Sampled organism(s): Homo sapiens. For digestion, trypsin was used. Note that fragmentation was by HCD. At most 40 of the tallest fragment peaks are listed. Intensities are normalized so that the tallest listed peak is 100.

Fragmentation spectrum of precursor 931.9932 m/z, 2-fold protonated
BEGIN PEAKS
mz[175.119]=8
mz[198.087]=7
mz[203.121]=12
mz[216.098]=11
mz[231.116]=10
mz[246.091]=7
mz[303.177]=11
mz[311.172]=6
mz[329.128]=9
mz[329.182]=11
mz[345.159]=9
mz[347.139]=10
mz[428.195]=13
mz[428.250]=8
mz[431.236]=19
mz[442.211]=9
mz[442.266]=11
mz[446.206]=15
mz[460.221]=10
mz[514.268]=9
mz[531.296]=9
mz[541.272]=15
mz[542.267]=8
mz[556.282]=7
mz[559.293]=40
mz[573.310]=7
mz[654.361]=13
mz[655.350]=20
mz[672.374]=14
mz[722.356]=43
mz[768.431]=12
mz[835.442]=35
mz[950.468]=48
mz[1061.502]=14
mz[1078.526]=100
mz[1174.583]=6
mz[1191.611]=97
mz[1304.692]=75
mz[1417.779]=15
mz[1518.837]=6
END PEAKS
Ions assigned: y1 = 175.12 | int(NT-H2O) = 198.09 | a2 = 203.12 | int(NT) = 216.10 | b2 = 231.12 | int(MN) = 246.09 | y2 = 303.18 | int(NTL-H2O) = 311.17 | int(MNT-H2O) = 329.13 | int(NTL) = 329.18 | b3 = 345.16 | int(MNT) = 347.14 | b4-H2O = 428.20 | y3 = 431.24 | int(NTLL) = 442.27 | b4 = 446.21 | int(MNTL) = 460.22 | a5 = 531.30 | b5-NH3 = 542.27 | b5 = 559.29 | b6-H2O = 654.36 | b6-NH3 = 655.35 | b6 = 672.37 | y5 = 722.36 | b7-NH3 = 768.43 | y6 = 835.44 | y7 = 950.47 | y8-NH3 = 1061.50 | y8 = 1078.53 | y9-NH3 = 1174.58 | y9 = 1191.61 | b11 = 1304.69 | y11 = 1417.78 | y12 = 1518.84
What it could be: {"VMNTLLIQDIYQQQR": 0.99}
Mods: none | Intensity explained: 93% | Cleavages seen: 13 of 14 | Stretches of unproven order: V1-M2